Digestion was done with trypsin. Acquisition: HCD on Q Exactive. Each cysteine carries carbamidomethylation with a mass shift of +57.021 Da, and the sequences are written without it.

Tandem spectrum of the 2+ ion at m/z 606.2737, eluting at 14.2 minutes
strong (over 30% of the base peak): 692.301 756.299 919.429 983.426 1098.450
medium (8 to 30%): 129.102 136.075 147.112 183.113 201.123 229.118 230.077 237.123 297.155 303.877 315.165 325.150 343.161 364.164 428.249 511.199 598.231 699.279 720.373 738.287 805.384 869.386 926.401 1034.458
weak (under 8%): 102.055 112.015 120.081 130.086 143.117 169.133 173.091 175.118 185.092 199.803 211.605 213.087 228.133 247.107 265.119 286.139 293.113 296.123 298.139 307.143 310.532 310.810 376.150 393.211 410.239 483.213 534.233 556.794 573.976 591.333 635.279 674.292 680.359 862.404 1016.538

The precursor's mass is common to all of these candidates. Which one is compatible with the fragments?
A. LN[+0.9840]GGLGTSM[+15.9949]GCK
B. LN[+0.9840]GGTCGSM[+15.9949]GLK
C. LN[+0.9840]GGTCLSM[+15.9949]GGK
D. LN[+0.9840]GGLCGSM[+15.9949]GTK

A = LN[+0.9840]GGLGTSM[+15.9949]GCK.

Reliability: very strong
Fragment matches: 147.112 -> y1, 307.143 -> y2, 364.164 -> y3, 511.199 -> y4, 598.231 -> y5, 699.279 -> y6, 756.299 -> y7, 869.386 -> y8, 926.401 -> y9, 983.426 -> y10, 1098.450 -> y11, 229.118 -> b2, 286.139 -> b3, 343.161 -> b4, 129.102 -> y1-H2O, 130.086 -> y1-NH3, 534.233 -> y5-CH4SO, 635.279 -> y6-CH4SO, 692.301 -> y7-CH4SO, 738.287 -> y7-H2O, 805.384 -> y8-CH4SO, 862.404 -> y9-CH4SO, 919.429 -> y10-CH4SO, 483.213 -> y10-H2O++, 1034.458 -> y11-CH4SO, 325.150 -> b4-H2O, 201.123 -> a2, 315.165 -> a4, 228.133 -> internal GGL, 230.077 -> internal N[+0.9840]GG